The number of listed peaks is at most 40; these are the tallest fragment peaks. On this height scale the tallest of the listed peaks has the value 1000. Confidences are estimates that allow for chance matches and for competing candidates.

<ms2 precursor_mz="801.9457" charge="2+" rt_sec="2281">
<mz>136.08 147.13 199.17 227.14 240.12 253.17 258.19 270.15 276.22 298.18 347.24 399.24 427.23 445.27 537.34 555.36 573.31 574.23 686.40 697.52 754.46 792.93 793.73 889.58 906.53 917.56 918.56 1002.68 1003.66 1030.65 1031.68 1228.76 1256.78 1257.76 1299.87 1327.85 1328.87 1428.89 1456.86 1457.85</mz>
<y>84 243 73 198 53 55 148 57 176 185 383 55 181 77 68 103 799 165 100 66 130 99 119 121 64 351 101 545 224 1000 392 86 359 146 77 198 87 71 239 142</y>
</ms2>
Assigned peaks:
* 1030.65 = b9
* 573.31 = y5
* 1031.68 = b9 isotope
* 347.24 = y3
* 1256.78 = b11
* 917.56 = b8
* 147.13 = y1
* 1456.86 = b13
* 1327.85 = b12
* 276.22 = y2
* 574.23 = y5 isotope
* 258.19 = y2-H2O
* 1257.76 = b11 isotope
* 1457.85 = b13 isotope
* 754.46 = b7
* 889.58 = a8
* 555.36 = y5-H2O
* 918.56 = b8 isotope
* 686.40 = y6
* 792.93 = precursor-H2O 2+
* 1328.87 = b12 isotope
* 1228.76 = a11
* 136.08 = immonium Y
* 1299.87 = a12
* 1428.89 = a13
* 697.52 = b6
* 906.53 = y8
* 270.15 = b2
* 253.17 = b2-NH3
Peptide call: IRLNSIGYLPEAEK - firm, 99%
PTMs: none
Precursor mass error: -0.5 ppm
Bonds covered: 8 of 13
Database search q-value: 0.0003
From protein: cellulase (Ccel_0755, B8I7X6)
Protein positions: 56-69
Measured neutral mass: 1601.877 Da
Order not fixed by the main ion series: I1-R2, L3-I6, P10-E11

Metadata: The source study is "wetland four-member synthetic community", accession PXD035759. Sample details: organism: Ruminiclostridium cellulolyticum + Desulfovibrio vulgaris + Methanospirillum hungatei + Methanosaeta concilii; strain: H10 + Hildenborough + JF-1 + GP6; material: cells (quad-culture cell pellet); medium: modified VM medium with 10 g/L cellulose. The protease used was trypsin. How were the spectra acquired? On LTQ Orbitrap Elite, using HCD. Fragment m/z values are accurate only to about 0.5.